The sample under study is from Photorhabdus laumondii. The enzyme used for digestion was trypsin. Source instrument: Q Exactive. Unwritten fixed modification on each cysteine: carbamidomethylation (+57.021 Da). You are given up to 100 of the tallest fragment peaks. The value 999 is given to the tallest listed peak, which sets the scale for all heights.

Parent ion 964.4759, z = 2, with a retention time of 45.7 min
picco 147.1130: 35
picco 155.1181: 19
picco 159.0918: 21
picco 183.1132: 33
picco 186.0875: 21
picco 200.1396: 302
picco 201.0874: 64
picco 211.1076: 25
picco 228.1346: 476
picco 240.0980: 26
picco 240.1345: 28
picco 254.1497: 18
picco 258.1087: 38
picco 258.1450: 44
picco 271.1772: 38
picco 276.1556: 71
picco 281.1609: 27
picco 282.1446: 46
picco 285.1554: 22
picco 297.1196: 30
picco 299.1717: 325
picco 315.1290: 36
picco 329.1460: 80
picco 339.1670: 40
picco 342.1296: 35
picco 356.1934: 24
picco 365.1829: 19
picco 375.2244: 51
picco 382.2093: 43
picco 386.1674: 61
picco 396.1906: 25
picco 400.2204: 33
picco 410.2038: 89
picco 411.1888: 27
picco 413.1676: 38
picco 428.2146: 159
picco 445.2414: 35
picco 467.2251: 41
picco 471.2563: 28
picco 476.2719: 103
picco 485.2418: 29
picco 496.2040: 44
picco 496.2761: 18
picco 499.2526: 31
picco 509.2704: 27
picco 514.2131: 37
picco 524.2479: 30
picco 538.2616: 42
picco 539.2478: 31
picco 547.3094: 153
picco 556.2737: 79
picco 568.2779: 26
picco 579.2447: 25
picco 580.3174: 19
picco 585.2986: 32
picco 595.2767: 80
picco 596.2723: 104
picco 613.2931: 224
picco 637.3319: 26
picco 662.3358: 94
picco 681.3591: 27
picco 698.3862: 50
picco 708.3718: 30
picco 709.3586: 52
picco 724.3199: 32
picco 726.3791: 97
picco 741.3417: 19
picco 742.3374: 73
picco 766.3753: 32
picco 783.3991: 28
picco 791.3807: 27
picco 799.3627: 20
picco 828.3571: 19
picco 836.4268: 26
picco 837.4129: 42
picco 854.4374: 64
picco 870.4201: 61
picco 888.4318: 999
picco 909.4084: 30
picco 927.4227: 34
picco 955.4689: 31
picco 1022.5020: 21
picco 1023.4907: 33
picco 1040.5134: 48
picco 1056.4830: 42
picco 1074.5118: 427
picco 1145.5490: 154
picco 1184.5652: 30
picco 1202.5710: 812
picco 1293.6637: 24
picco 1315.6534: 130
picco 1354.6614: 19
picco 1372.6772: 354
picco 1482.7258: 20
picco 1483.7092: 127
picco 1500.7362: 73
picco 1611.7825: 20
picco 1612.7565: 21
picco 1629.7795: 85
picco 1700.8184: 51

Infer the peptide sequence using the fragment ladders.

The precursor is at m/z 964.4759, its charge is 2+, and its neutral mass is 1926.937 Da.

y series from the C-terminal end, starting value H2O + H+ (19.018):
y1 147.1130: +128.0952 = K
y2 276.1556: +129.0426 = E
y3 375.2244: +99.0688 = V
y4 476.2719: +101.0475 = T
y5 547.3094: +71.0375 = A
y6 662.3358: +115.0264 = D
y7 791.3807: +129.0449 = E
y8 888.4318: +97.0511 = P
y9 1074.5118: +186.0800 = W
y10 1145.5490: +71.0372 = A
y11 1202.5710: +57.0220 = G
y12 1315.6534: +113.0824 = L/I
y13 1372.6772: +57.0238 = G
y14 1500.7362: +128.0590 = Q
y15 1629.7795: +129.0433 = E
y16 1700.8184: +71.0389 = A
Intact peptide (MH+) less the final y ion: 227.13 = a gap (could be A + R, or L/I + N, or Q + V, in either order)

b series, read from the N-terminus, starting from a proton (1.007):
b2 228.1346: +227.1273 = a gap (could be A + R, or L/I + N, or Q + V, in either order)
b3 299.1717: +71.0371 = A
b4 428.2146: +129.0429 = E
b5 556.2737: +128.0591 = Q
b6 613.2931: +57.0194 = G
b7 726.3791: +113.0860 = L/I
b8 783.3991: +57.0200 = G
b9 854.4374: +71.0383 = A
b10 1040.5134: +186.0760 = W

What the steps support is <gap 227.1273>AEQGLGAWPEDATVEK; they leave the rest open. Each L may be isoleucine.

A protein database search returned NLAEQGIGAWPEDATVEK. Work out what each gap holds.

227.1273 = NL (calculated 227.127)
Total: 1926.932 Da calculated, 1926.937 Da from the precursor.

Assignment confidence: 99%
Fragment annotation: 147.1130 y1, 276.1556 y2, 375.2244 y3, 476.2719 y4, 547.3094 y5, 662.3358 y6, 791.3807 y7, 888.4318 y8, 1074.5118 y9, 1145.5490 y10, 1202.5710 y11, 1315.6534 y12, 1372.6772 y13, 1500.7362 y14, 1629.7795 y15, 1700.8184 y16, 228.1346 b2, 299.1717 b3, 428.2146 b4, 556.2737 b5, 613.2931 b6, 726.3791 b7, 783.3991 b8, 854.4374 b9, 1040.5134 b10, 258.1450 y2-H2O, 870.4201 y8-H2O, 1184.5652 y11-H2O, 1354.6614 y13-H2O, 1482.7258 y14-H2O, 1483.7092 y14-NH3, 1612.7565 y15-NH3, 211.1076 b2-NH3, 281.1609 b3-H2O, 282.1446 b3-NH3, 410.2038 b4-H2O, 411.1888 b4-NH3, 538.2616 b5-H2O, 539.2478 b5-NH3, 596.2723 b6-NH3, 708.3718 b7-H2O, 709.3586 b7-NH3, 766.3753 b8-NH3, 836.4268 b9-H2O, 837.4129 b9-NH3, 1022.5020 b10-H2O, 1023.4907 b10-NH3, 200.1396 a2, 271.1772 a3, 400.2204 a4, 585.2986 a6, 698.3862 a7, 955.4689 prec-H2O++, 186.0875 int. QG, 201.0874 int. AE, 240.0980 int. EQ-H2O, 258.1087 int. EQ, 297.1196 int. EQG-H2O, 315.1290 int. EQG, 329.1460 int. AEQ, 342.1296 int. PED, 356.1934 int. QGIG, 386.1674 int. AEQG, 413.1676 int. PEDA, 514.2131 int. PEDAT, 159.0918 immonium W